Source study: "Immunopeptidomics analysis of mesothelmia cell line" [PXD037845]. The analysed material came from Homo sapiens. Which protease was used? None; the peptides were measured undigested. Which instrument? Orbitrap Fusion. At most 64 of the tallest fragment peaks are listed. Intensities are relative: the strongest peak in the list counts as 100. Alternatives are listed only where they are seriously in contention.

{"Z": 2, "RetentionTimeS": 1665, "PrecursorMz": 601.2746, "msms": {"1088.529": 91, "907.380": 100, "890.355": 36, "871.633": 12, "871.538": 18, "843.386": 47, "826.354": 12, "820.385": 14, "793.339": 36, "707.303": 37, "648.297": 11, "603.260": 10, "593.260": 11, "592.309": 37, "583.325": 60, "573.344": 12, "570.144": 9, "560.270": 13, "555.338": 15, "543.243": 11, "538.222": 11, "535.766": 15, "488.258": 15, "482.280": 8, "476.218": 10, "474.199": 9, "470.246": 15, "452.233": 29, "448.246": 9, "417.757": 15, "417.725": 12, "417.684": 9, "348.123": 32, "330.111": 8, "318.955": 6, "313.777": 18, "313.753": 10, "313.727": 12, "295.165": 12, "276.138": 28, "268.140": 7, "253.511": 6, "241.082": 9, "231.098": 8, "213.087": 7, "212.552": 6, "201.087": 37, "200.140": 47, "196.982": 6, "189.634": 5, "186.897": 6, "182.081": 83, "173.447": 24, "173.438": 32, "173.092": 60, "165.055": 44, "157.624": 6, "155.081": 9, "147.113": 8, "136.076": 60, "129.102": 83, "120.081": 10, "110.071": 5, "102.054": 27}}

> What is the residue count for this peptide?
The peptide has 10 residues.

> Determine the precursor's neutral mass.
Taking the proton mass 1.00728 off the m/z and then multiplying by 2 gives 1200.535 Da.

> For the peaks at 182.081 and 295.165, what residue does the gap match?
The residue matching the gap of 113.084 is leucine or isoleucine (L/I), residue mass 113.084.

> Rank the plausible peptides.
AEM[+15.9949]KSTENLY, 0.99

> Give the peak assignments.
182.081,y1+
295.165,y2+
201.087,b2+
348.123,b3+
476.218,b4+
793.339,b7+
907.380,b8+
330.111,b3-H2O+
843.386,b8-CH4SO+
890.355,b8-NH3+
173.092,a2+
102.054,E immonium
136.076,Y immonium

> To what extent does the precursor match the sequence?
Compared with the calculated m/z (601.2739), the error amounts to +1.2 ppm.

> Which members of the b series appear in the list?
b2, b3, b4, b7 and b8.